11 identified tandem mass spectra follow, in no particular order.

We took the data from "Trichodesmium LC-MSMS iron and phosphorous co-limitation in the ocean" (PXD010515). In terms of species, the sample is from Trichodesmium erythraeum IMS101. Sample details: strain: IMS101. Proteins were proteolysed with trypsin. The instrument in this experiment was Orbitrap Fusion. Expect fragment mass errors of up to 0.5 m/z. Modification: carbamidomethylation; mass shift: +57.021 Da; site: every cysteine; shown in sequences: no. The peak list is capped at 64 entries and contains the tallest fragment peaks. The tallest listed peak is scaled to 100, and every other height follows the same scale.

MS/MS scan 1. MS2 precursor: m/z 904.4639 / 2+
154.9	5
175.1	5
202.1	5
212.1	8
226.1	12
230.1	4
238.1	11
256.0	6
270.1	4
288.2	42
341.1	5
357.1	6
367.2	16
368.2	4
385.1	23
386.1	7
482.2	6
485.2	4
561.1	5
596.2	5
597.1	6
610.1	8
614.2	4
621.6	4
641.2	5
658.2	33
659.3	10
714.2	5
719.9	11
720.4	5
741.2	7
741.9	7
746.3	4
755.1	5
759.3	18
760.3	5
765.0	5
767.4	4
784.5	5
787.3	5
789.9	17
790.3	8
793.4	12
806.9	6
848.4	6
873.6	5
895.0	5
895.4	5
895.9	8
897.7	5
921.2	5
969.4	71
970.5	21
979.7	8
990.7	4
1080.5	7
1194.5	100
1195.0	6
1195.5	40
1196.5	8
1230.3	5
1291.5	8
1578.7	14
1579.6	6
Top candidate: QTPGTEPQPLTPSADLR
Probability: 99%
PTMs: none
Calculated mass: 1806.9112 Da
Source protein: Peptidase S9, prolyl oligopeptidase active site region (Tery_1371, Q115Z2)
Protein positions: 102-118
Protein's organism: Trichodesmium erythraeum
Fragment annotation:
  175.1 y1 +R
  288.2 y2 +L
  561.1 y5 +SAD
  658.2 y6 +P
  759.3 y7 +T
  969.4 y9 +PL
  1194.5 y11 +PQ
  1578.7 y15
  789.9 y15 2+
  230.1 b2 +QT
  614.2 b6
  270.1 y2-H2O
  385.1 y3-H2O
  641.2 y6-NH3
  1080.5 y10-NH3
  212.1 b2-H2O
  367.2 b4-NH3
  596.2 b6-H2O
  597.1 b6-NH3
  202.1 a2
  895.4 prec-H2O 2+
  368.2 b4-NH3 13C
  659.3 y6 13C
  760.3 y7 13C
  970.5 y9 13C
  1579.6 y15 13C

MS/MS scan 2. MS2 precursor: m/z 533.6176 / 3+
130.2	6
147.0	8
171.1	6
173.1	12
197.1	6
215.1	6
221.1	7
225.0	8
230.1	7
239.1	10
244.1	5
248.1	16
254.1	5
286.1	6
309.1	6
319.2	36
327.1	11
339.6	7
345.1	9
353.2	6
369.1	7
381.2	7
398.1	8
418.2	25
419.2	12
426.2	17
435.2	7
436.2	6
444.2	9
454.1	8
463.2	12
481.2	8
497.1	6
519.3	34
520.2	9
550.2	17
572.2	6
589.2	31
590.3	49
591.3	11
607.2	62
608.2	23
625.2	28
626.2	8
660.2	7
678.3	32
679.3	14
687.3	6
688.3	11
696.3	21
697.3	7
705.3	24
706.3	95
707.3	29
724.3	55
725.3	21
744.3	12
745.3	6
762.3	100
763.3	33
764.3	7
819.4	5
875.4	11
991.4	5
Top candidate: ELTHSGVLGDATVATK
Probability: 99%
PTMs: none
Calculated mass: 1597.8312 Da
Source protein: Creatininase (Tery_0217, Q119W8)
Protein positions: 222-237
Protein's organism: Trichodesmium erythraeum
Fragment annotation:
  147.0 y1 +K
  248.1 y2 +T
  319.2 y3 +A
  418.2 y4 +V
  519.3 y5 +T
  590.3 y6 +A
  705.3 y7 +D
  353.2 y7 2+
  762.3 y8 +G
  875.4 y9 +L
  481.2 b4
  625.2 b6 +SG
  724.3 b7 +V
  230.1 y2-H2O
  572.2 y6-H2O
  687.3 y7-H2O
  688.3 y7-NH3
  744.3 y8-H2O
  225.0 b2-H2O
  463.2 b4-H2O
  550.2 b5-H2O
  607.2 b6-H2O
  706.3 b7-H2O
  819.4 b8-H2O
  991.4 b10-H2O
  215.1 a2
  696.3 a7
  520.2 y5 13C
  608.2 b6-H2O 13C
  626.2 b6 13C
  707.3 b7-H2O 13C
  725.3 b7 13C
  763.3 y8 13C

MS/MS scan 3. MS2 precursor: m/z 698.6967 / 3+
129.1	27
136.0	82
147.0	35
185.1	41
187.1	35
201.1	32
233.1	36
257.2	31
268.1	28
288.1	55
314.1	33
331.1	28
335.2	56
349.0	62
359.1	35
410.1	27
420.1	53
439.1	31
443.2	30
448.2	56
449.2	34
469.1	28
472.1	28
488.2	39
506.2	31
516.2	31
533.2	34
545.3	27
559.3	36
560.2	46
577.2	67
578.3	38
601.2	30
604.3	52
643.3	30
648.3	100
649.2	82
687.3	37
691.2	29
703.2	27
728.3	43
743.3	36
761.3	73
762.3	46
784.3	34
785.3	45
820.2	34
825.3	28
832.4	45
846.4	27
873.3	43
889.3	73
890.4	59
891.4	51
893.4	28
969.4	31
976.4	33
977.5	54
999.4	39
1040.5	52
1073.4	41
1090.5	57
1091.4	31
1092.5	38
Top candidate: YGQAIATDAINSGALAEISTK
Probability: 99%
PTMs: none
Calculated mass: 2093.0641 Da
Source protein: Aminotransferase (Tery_3688, Q10YC5)
Protein positions: 291-311
Protein's organism: Trichodesmium erythraeum
Fragment annotation:
  147.0 y1 +K
  335.2 y3 +ST
  448.2 y4 +I
  577.2 y5 +E
  648.3 y6 +A
  761.3 y7 +L
  832.4 y8 +A
  889.3 y9 +G
  976.4 y10 +S
  1090.5 y11 +N
  349.0 b3 +YGQ
  420.1 b4 +A
  533.2 b5 +I
  604.3 b6 +A
  820.2 b8 +TD
  129.1 y1-H2O
  331.1 b3-H2O
  560.2 b11 2+ or y5-NH3
  873.3 y18 2+ or b9-H2O
  136.0 imm(Y)
  762.3 y7 13C
  1091.4 y11 13C

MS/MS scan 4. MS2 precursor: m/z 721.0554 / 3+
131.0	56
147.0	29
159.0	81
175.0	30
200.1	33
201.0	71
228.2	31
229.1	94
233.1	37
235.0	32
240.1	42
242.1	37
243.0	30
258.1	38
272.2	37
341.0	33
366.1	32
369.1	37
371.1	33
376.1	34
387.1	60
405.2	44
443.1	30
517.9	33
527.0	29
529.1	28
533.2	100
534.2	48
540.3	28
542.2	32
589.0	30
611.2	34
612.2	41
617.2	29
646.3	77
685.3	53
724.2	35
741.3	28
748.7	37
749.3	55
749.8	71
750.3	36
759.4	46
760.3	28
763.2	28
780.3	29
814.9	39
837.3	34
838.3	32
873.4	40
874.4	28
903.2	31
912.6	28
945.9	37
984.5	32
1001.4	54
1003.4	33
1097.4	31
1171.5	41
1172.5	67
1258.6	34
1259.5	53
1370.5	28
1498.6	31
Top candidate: SALDFLQQSGIQNIIKEEK
Probability: 99%
PTMs: none
Calculated mass: 2160.1426 Da
Source protein: Ribonuclease 3 (rnc, Q116V4)
Protein positions: 228-246
Protein's organism: Trichodesmium erythraeum
Fragment annotation:
  147.0 y1 +K
  405.2 y3 +EE
  533.2 y4 +K
  646.3 y5 +I
  759.4 y6 +I
  873.4 y7 +N
  1001.4 y8 +Q
  1171.5 y10 +GI
  1258.6 y11 +S
  945.9 y16 2+
  159.0 b2 +SA
  272.2 b3 +L
  387.1 b4 +D
  903.2 b8
  741.3 y6-H2O
  369.1 b4-H2O
  131.0 a2
  814.9 b15 2+ or y14 2+
  760.3 y6 13C
  874.4 y7 13C

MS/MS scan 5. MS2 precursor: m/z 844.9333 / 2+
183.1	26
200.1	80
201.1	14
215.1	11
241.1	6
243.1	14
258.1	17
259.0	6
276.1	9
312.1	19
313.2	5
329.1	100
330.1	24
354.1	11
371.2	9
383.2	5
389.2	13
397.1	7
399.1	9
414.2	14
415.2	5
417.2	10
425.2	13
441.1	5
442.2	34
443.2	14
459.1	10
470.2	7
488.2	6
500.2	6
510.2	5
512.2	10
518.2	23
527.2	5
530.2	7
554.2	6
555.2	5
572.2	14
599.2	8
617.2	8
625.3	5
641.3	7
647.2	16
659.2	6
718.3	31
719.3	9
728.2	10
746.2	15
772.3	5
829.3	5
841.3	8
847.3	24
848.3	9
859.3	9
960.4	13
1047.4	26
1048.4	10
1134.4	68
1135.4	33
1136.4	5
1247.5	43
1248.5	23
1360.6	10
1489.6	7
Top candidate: AQEIISSIEAEEIEK
Probability: 99%
PTMs: none
Calculated mass: 1687.8516 Da
Source protein: Large ribosomal subunit protein bL19 (rplS, Q119S3)
Protein positions: 3-17
Protein's organism: Trichodesmium erythraeum
Fragment annotation:
  276.1 y2 +EK
  389.2 y3 +I
  518.2 y4 +E
  647.2 y5 +E
  718.3 y6 +A
  847.3 y7 +E
  960.4 y8 +I
  1047.4 y9 +S
  1134.4 y10 +S
  1247.5 y11 +I
  1360.6 y12 +I
  1489.6 y13 +E
  200.1 b2 +AQ
  329.1 b3 +E
  442.2 b4 +I
  555.2 b5 +I
  258.1 y2-H2O
  371.2 y3-H2O
  500.2 y4-H2O
  829.3 y7-H2O
  183.1 b2-NH3
  312.1 b3-NH3
  425.2 b4-NH3
  625.3 b6-NH3
  414.2 a4
  527.2 a5
  443.2 b4 13C
  719.3 y6 13C
  848.3 y7 13C
  1048.4 y9 13C
  1135.4 y10 13C
  1248.5 y11 13C

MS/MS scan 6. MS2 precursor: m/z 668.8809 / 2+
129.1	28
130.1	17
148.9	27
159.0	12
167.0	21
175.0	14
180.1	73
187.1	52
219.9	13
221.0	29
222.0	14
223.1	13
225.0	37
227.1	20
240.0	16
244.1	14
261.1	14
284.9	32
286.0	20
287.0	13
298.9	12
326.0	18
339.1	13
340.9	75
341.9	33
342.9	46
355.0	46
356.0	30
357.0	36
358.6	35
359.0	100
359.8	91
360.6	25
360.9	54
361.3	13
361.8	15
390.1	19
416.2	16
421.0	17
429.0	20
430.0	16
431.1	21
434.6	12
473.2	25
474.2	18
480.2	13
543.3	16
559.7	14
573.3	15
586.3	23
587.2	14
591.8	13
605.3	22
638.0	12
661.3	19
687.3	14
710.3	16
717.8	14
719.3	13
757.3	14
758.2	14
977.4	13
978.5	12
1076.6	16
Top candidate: LM[+15.9949]VDYLIGVVAK
Probability: 90%
PTMs: oxidation on M2
Calculated mass: 1335.7472 Da
Source protein: Beta-ketoacyl synthase (Tery_3821, Q10Y09)
Protein positions: 1786-1797
Protein's organism: Trichodesmium erythraeum
Fragment annotation:
  416.2 y4
  473.2 y5 +G
  586.3 y6 +I
  977.4 y9 +DYL
  1076.6 y10 +V
  261.1 b2 +LM[+15.9949]
  129.1 y1-H2O

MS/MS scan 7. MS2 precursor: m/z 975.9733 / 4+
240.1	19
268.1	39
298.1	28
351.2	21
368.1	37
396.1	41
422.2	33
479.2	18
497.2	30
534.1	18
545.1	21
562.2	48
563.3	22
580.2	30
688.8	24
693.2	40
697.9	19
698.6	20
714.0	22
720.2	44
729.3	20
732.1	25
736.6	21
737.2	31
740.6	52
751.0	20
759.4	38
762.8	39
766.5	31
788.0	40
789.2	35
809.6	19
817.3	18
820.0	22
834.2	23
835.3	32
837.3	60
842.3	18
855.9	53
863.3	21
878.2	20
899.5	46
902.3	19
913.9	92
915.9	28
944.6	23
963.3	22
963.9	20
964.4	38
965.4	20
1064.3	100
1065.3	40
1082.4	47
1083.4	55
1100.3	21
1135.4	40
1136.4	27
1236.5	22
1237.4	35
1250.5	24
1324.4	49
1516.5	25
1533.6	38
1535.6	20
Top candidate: [-17.0265]-QQGVTTLNKEPANTSSSTTPVATAPISTATENQENSSR
Probability: 90%
PTMs: cyclisation to pyroglutamate on the N-terminus
Calculated mass: 3899.8621 Da
Source protein: Dihydrolipoamide acetyltransferase component of pyruvate dehydrogenase complex (Tery_1831, Q114I7)
Protein positions: 88-125
Protein's organism: Trichodesmium erythraeum
Fragment annotation:
  720.2 y6
  834.2 y7 +N
  963.3 y8 +E
  1064.3 y9 +T
  1135.4 y10 +A
  1236.5 y11 +T
  1533.6 y14 +PIS
  396.1 b4
  497.2 b5 +T
  1082.4 b10
  1250.5 b12 +PA
  817.3 y7-NH3
  1516.5 y14-NH3
  479.2 b5-H2O
  580.2 b6-H2O
  693.2 b7-H2O
  1535.6 b15-NH3
  1065.3 y9 13C
  1136.4 y10 13C

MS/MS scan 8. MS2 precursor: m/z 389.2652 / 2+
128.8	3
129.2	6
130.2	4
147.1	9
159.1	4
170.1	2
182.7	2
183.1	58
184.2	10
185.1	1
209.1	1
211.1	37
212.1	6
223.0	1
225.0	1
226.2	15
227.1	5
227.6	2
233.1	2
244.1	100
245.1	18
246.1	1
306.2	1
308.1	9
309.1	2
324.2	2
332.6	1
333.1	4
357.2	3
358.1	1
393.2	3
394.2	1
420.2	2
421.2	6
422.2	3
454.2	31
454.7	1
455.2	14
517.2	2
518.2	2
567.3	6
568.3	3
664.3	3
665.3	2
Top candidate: LPIPIPK
Probability: 99%
PTMs: none
Calculated mass: 776.5160 Da
Source protein: Large ribosomal subunit protein uL6 (rplF, Q110C1)
Protein positions: 7-13
Protein's organism: Trichodesmium erythraeum
Fragment annotation:
  147.1 y1 +K
  244.1 y2 +P
  357.2 y3 +I
  454.2 y4 +P
  567.3 y5 +I
  664.3 y6 +P
  211.1 b2 +LP
  324.2 b3 +I
  421.2 b4 +P
  226.2 y2-H2O
  183.1 a2
  393.2 a4
  358.1 y3 13C
  568.3 y5 13C

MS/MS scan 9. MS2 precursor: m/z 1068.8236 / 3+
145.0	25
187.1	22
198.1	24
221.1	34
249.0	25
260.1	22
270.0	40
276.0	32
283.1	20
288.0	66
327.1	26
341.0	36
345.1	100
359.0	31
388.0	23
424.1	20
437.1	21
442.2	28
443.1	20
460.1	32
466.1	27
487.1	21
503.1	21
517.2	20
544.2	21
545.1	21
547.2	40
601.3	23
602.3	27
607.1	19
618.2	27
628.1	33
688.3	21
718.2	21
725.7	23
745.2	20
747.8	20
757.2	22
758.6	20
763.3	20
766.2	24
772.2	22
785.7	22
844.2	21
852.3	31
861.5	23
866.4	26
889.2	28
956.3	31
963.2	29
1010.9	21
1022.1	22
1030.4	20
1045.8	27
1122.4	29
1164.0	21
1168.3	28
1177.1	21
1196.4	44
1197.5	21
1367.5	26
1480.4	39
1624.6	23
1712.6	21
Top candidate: TADATFQNLDSSEISLTDVSHYFDSDPTK
Probability: 90%
PTMs: none
Calculated mass: 3203.4419 Da
Source protein: magnesium chelatase (Tery_3224, Q10ZI2)
Protein positions: 1152-1180
Protein's organism: Trichodesmium erythraeum
Fragment annotation:
  345.1 y3 +PTK
  547.2 y5 +SD
  1196.4 y10
  1624.6 y14
  1122.4 y20 2+
  288.0 b3 +TAD
  359.0 b4 +A
  607.1 b6 +TF
  747.8 b14 2+
  327.1 y3-H2O
  270.0 b3-H2O
  341.0 b4-H2O
  718.2 b7-NH3
  145.0 a2
  260.1 a3
  442.2 y4-H2O or b5-H2O
  460.1 b5 or y4
  1197.5 y10 13C

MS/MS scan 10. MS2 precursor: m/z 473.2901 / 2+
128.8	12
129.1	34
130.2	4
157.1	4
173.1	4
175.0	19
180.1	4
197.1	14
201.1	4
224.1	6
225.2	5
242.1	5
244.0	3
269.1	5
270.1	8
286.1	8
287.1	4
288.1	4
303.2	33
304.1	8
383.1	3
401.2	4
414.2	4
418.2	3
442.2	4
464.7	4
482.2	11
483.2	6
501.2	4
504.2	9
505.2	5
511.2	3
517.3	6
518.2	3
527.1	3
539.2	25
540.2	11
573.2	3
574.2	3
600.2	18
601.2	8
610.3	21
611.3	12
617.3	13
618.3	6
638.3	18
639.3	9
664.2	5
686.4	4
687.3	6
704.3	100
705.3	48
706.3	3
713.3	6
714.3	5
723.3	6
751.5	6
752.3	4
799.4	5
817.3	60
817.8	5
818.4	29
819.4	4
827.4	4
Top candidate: KLSLSLER
Probability: 99%
PTMs: none
Calculated mass: 944.5655 Da
Source protein: Phenylalanine--tRNA ligase beta subunit (pheT, Q113M0)
Protein positions: 417-424
Protein's organism: Trichodesmium erythraeum
Fragment annotation:
  175.0 y1 +R
  504.2 y4 +SLE
  617.3 y5 +L
  704.3 y6 +S
  817.3 y7 +L
  242.1 b2 +KL
  442.2 b4 +SL
  157.1 y1-H2O
  286.1 y2-H2O
  600.2 y5-NH3
  686.4 y6-H2O
  687.3 y6-NH3
  799.4 y7-H2O
  224.1 b2-H2O
  511.2 b5-H2O
  414.2 a4
  601.2 y5-NH3 13C
  618.3 y5 13C
  705.3 y6 13C

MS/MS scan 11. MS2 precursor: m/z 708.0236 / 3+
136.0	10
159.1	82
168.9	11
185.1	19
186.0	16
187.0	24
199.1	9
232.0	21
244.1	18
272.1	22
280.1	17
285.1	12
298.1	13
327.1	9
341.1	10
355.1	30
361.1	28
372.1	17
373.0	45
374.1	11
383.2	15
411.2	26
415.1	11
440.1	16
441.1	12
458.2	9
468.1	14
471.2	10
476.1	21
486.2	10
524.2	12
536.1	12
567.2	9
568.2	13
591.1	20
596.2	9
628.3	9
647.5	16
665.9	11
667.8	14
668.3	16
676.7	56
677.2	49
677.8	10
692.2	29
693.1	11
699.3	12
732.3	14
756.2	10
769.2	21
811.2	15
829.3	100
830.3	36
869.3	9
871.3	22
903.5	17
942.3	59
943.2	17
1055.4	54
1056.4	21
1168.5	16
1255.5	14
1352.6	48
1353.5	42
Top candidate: EGWIVGQPSILLHTDDEGR
Probability: 99%
PTMs: none
Calculated mass: 2121.0491 Da
Source protein: Photosystem II assembly protein Ycf48 (ycf48, Q10YT1)
Protein positions: 101-119
Protein's organism: Trichodesmium erythraeum
Fragment annotation:
  232.0 y2 +GR
  361.1 y3 +E
  476.1 y4 +D
  591.1 y5 +D
  692.2 y6 +T
  829.3 y7 +H
  415.1 y7 2+
  942.3 y8 +L
  1055.4 y9 +L
  1168.5 y10 +I
  1255.5 y11 +S
  628.3 y11 2+
  1352.6 y12 +P
  676.7 y12 2+
  769.2 y14 2+ +GQ
  187.0 b2 +EG
  373.0 b3 +W
  486.2 b4 +I
  647.5 b12 2+
  811.2 y7-H2O
  667.8 y12-H2O 2+
  168.9 b2-H2O
  355.1 b3-H2O
  468.1 b4-H2O
  567.2 b5-H2O
  458.2 y4-H2O or a4
  159.1 imm(W)
  374.1 b3 13C
  693.1 y6 13C
  830.3 y7 13C
  943.2 y8 13C
  1056.4 y9 13C
  1353.5 y12 13C